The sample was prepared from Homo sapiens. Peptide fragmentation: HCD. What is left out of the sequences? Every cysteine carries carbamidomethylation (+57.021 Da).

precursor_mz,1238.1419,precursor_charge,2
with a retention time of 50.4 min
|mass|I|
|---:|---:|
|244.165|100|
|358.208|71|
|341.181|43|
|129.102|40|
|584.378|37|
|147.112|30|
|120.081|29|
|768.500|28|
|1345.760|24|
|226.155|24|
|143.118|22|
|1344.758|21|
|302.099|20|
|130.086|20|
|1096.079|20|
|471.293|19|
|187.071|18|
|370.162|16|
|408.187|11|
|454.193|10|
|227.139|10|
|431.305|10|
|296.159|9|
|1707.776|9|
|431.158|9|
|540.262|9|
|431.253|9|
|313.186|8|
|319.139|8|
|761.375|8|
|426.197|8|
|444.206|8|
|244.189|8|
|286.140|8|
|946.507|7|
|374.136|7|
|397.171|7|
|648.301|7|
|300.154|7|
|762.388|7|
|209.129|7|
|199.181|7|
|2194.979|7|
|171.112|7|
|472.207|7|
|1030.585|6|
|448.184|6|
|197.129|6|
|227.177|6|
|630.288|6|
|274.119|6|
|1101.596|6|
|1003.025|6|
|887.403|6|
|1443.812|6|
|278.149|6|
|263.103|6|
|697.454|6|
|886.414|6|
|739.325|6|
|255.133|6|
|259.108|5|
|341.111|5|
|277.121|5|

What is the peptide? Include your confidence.
  GLDGEIGNFEVGKEFDAILINPK, probability 0.99

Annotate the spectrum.
  244.165 y2
  358.208 y3
  341.181 y3-NH3
  129.102 y1-H2O
  584.378 y5
  147.112 y1
  120.081 immonium F
  768.500 y7
  1345.760 y12 13C
  226.155 y2-H2O
  143.118 a2
  1344.758 y12
  302.099 int(DGE)
  130.086 y1-NH3
  471.293 y4
  187.071 int(GE)
  454.193 b5-H2O
  227.139 y2-NH3
  1707.776 b16
  319.139 int(GNF)
  444.206 a5
  286.140 b3
  300.154 int(GEI)
  199.181 int(IL-CO)
  171.112 b2
  472.207 b5
  1030.585 y9
  448.184 int(GNFE)
  227.177 int(IL)
  1443.812 y13
  263.103 int(FD)
  697.454 y6
  739.325 b8-NH3
  259.108 int(FE-H2O)
  277.121 int(FE)

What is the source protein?
Guanine deaminase (GDA, Q9Y2T3), residues 381 to 403.

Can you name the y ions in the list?
y1, y2, y3, y4, y5, y6, y7, y9, y12 and y13.

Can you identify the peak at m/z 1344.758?
The signal at m/z 1344.758 is annotated y12: the last 12 residues (GKEFDAILINPK), charge 1+.